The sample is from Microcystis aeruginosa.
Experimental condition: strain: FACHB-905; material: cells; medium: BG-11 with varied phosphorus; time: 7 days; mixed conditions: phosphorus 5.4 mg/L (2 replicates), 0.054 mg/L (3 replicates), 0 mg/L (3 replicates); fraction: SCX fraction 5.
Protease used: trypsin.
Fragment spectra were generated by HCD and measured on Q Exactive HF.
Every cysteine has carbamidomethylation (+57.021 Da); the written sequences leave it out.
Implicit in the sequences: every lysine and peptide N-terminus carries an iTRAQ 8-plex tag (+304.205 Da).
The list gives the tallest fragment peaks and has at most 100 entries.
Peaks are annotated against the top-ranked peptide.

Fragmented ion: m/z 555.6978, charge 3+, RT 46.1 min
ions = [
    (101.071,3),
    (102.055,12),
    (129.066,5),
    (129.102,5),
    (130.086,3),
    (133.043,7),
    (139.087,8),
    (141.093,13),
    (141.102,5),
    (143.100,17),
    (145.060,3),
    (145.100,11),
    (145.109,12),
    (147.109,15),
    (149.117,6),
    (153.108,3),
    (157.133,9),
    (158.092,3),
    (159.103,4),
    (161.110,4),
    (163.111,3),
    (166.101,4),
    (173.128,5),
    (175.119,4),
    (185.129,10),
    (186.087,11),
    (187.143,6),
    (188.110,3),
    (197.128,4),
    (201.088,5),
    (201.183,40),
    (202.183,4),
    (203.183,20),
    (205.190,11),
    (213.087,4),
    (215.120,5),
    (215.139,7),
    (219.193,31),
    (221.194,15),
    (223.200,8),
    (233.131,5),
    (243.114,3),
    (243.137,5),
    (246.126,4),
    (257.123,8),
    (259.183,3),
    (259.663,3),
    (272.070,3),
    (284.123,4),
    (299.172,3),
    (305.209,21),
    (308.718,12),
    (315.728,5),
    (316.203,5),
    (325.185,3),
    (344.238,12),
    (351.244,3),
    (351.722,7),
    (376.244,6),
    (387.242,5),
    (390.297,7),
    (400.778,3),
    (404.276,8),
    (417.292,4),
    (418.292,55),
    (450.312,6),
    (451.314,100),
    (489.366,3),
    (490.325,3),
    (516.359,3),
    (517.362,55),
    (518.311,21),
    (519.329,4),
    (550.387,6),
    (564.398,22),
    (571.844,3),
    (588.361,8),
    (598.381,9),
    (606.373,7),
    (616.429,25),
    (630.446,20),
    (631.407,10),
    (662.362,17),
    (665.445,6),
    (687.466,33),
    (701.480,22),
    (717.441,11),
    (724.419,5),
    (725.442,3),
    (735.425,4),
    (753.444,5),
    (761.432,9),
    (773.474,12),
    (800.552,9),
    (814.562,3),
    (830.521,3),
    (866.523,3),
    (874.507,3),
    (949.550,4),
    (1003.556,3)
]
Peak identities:
y1 +K 451.314
y2 +I 564.398
y3 +T 665.445
b1 +V 404.276
b2 +L 517.362
a2 489.366
immonium Q 101.071
immonium E 102.055
cleaved tag 305.209
Ranking:
1. VLQLLETIK, probability 0.65
2. VLLQLETIK, probability 0.30
Another precursor seems to contribute: LEDVLEIVK, charge 3, m/z 556.01; its peaks: b3 662.362, b4 761.432, b5 874.507, b6 1003.556